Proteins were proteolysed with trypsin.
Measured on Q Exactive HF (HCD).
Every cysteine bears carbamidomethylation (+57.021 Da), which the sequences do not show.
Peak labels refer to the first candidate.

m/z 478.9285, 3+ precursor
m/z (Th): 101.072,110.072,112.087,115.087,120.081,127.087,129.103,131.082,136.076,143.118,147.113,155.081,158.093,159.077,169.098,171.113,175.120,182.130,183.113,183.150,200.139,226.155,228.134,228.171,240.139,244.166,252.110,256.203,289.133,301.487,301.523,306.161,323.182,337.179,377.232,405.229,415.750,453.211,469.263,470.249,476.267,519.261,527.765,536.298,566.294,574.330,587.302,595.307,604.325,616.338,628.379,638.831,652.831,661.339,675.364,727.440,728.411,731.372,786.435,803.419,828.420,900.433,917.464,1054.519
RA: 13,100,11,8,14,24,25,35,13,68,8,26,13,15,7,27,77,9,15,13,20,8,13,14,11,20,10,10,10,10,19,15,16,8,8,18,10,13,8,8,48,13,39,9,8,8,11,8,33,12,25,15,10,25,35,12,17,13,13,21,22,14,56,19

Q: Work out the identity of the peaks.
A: imm(Q) 101.072 | imm(H) 110.072 | imm(R-NH3) 112.087 | int(GP-CO) 127.087 | a2 143.118 | int(GP) 155.081 | y1-NH3 158.093 | b2 171.113 | y1 175.120 | int(HN) 252.110 | y2-NH3 289.133 | y2 306.161 | y3 405.229 | y4 476.267 | y9^2+ 527.765 | y5-NH3 587.302 | y5 604.325 | y12-NH3^2+ 652.831 | y12^2+ 661.339 | y6 675.364 | y7 803.419 | y8-NH3 900.433 | y8 917.464 | y9 1054.519

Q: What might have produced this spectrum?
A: IGPIHNQAQAVMR [99%]

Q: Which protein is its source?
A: AAA family ATPase (OGH68_20025, A0ABY6I9A1), residues 166 to 178.